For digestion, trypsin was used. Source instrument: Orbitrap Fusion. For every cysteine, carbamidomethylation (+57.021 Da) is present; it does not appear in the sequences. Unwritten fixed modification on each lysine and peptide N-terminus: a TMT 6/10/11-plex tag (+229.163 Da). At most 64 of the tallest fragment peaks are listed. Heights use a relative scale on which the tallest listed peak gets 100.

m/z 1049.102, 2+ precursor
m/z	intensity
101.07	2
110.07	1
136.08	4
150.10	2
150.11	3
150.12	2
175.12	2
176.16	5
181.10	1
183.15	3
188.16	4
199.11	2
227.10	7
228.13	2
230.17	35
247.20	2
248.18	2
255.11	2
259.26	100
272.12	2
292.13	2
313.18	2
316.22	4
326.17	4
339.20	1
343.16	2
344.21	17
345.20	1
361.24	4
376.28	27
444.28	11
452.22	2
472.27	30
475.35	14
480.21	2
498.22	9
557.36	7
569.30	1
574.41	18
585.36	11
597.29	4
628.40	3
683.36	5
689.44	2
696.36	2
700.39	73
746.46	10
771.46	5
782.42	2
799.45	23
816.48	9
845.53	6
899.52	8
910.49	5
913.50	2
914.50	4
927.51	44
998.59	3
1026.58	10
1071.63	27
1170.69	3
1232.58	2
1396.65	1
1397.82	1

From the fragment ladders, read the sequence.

With m/z 1049.102 and charge 2+, the precursor has a neutral mass of 2096.189 Da.

y fragments, read from the C-terminus, starting with one water and one proton (19.018):
y1 376.28: +357.26 = K(+229.16)
y2 475.35: +99.07 = V
y3 574.41: +99.06 = V
y4 689.44: +115.03 = D
y5 746.46: +57.02 = G
y6 845.53: +99.07 = V
y8 1071.63: +226.10 = tentatively E + P, order unknown
y9 1170.69: +99.06 = V
y11 1397.82: +227.13 = tentatively A + R, or L/I + N, or Q + V, order unknown
Remainder from the last y ion to MH+: 699.38 = an unassigned stretch

From a start of one proton (1.007), the b ions read from the N-terminal end:
b1 344.21: +343.20 = N with the terminal +229.16
b2 472.27: +128.06 = Q
b3 585.36: +113.09 = L/I
b4 700.39: +115.03 = D
b5 799.45: +99.06 = V
b6 927.51: +128.06 = Q
b7 1026.58: +99.07 = V

Partial sequence: NQLDVQV(226.10 Da)VGDVVK. L stands for leucine or isoleucine, which have the same mass.

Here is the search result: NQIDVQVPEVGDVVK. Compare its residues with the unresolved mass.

The gap of 226.10 is PE, calculated 226.095.
The peptide's calculated mass is 2096.188 Da.

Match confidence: 0.99
Peaks accounted for: 700.39 (b4) | 927.51 (b6) | 230.17 (whole tag) | 472.27 (b2) | 376.28 (y1) | 1071.63 (y8) | 799.45 (b5) | 574.41 (y3) | 344.21 (b1) | 475.35 (y2) | 585.36 (b3) | 444.28 (a2) | 1026.58 (b7) | 746.46 (y5) | 498.22 (int(PEVGD)) | 899.52 (a6) | 227.10 (int(PE)) | 557.36 (a3) | 845.53 (y6) | 683.36 (b4-NH3) | 910.49 (b6-NH3) | 771.46 (a5) | 326.17 (int(VPE)) | 597.29 (int(PEVGDV)) | 316.22 (a1) | 1170.69 (y9) | 998.59 (a7) | 689.44 (y4) | 272.12 (int(VGD)) | 199.11 (int(PE-CO)) | 343.16 (int(DVQ)) | 228.13 (int(VQ)) | 101.07 (Q immonium) | 782.42 (b5-NH3) | 1397.82 (y11)